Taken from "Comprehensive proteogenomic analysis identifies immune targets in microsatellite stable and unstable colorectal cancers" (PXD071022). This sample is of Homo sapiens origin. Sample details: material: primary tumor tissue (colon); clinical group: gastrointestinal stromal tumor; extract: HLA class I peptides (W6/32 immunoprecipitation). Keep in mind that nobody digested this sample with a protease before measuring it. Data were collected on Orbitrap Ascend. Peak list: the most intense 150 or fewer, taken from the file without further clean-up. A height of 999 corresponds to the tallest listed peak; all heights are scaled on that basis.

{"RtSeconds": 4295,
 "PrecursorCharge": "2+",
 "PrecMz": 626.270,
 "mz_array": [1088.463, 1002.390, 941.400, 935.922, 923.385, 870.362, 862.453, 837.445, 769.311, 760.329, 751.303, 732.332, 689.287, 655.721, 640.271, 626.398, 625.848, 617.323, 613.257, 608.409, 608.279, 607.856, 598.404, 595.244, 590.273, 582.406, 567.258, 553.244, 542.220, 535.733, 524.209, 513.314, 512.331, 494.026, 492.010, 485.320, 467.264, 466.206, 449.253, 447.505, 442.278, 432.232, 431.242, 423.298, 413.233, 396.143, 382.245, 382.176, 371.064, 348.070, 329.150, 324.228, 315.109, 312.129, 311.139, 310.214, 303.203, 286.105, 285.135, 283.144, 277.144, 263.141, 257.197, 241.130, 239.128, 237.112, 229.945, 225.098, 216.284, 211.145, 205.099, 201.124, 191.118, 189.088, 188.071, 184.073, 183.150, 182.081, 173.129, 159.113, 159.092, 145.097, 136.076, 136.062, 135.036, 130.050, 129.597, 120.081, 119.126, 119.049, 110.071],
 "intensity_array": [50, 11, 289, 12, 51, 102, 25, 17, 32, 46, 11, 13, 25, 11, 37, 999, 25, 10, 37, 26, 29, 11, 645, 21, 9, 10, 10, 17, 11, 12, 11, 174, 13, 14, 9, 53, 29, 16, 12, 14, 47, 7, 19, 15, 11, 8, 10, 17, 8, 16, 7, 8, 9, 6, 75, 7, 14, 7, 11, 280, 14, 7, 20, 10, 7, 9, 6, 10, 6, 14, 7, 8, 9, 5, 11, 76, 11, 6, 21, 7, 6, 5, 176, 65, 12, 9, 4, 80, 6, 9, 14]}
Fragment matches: y1 +Y at 182.081 | y2 +F at 329.150 | y3 +H at 466.206 | y4 +S at 553.244 | y5 +S at 640.271 | y6 +E at 769.311 | y7 +T at 870.362 | y8 +A at 941.400 | y9 +F at 1088.463 | b2 +YF at 311.139 | b3 +A at 382.176 | b8 at 923.385 | b9^2 +F at 535.733 | y6-18 at 751.303 | a2 at 283.144 | int. SH at 225.098 | int. HF at 285.135 | int. SSH at 312.129 | H immonium at 110.071 | F immonium at 120.081 | Y immonium at 136.076
Candidate: YFATESSHFY - very high
Formula: C60H74N12O18; Calculated monoisotopic mass: 1250.5244 Da; Matched intensity: 31%; Backbone bonds with an ion: 9 of 9; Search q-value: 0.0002; From protein: Dual specificity protein phosphatase 16 (DUSP16, Q9BY84); Location: 558-567; Protein's organism: Homo sapiens; Observed mass: 1250.525 Da; Order not fixed by the main ion series: none